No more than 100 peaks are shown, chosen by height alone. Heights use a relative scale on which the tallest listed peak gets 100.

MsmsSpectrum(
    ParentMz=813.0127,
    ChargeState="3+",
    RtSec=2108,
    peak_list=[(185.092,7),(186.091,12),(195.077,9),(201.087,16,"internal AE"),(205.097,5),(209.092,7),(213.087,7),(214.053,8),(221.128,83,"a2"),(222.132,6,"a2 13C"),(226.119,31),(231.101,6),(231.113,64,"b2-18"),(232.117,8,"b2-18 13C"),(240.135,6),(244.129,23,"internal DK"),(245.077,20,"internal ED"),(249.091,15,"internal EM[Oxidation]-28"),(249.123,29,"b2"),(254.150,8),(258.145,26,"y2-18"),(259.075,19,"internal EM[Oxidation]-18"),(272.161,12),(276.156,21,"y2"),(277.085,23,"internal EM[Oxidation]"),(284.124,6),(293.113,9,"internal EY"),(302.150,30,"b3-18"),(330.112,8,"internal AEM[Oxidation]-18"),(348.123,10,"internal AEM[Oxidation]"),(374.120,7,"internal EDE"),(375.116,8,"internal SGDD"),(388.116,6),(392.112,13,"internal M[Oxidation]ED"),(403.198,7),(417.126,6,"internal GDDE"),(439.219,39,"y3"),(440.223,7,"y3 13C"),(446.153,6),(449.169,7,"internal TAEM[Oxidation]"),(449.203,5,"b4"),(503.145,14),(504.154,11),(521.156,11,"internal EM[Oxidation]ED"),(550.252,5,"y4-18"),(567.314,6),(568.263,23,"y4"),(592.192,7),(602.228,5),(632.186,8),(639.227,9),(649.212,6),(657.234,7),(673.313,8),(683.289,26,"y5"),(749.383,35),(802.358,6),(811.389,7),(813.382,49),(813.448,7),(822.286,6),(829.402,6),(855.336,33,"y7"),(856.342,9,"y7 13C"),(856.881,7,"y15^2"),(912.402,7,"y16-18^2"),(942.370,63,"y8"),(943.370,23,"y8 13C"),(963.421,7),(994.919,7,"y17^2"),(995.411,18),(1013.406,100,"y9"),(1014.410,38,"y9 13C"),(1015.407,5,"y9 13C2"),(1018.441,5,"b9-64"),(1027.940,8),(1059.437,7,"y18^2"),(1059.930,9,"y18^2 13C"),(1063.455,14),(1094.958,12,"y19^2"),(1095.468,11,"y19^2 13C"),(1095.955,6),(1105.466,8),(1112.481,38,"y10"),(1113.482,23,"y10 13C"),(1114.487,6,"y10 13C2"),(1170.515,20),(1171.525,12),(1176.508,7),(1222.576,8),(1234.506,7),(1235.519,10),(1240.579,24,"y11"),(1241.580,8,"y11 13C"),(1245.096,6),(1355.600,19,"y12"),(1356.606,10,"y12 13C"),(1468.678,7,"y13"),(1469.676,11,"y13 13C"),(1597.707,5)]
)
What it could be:
  FTAEM[Oxidation]EDELDKVASGDDEYEK (99%)
Modified residues: oxidation on M5; Chemical formula: C102H153N23O44S; Precursor error: +0.0 ppm; Share of listed intensity explained: 69%; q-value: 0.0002; Source protein: DNA topoisomerase 1 (topA, Q8KGB3); Protein positions: 549-569; Species: Chlorobaculum tepidum; Precursor neutral mass: 2436.016 Da

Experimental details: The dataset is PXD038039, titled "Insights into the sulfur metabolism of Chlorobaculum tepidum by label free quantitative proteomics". The analysed material came from Chlorobaculum tepidum TLS. Sample conditions: material: extracellular sulfur globules; time: 40 hours post incubation. Cleavage enzyme: trypsin. Acquired with HCD fragmentation.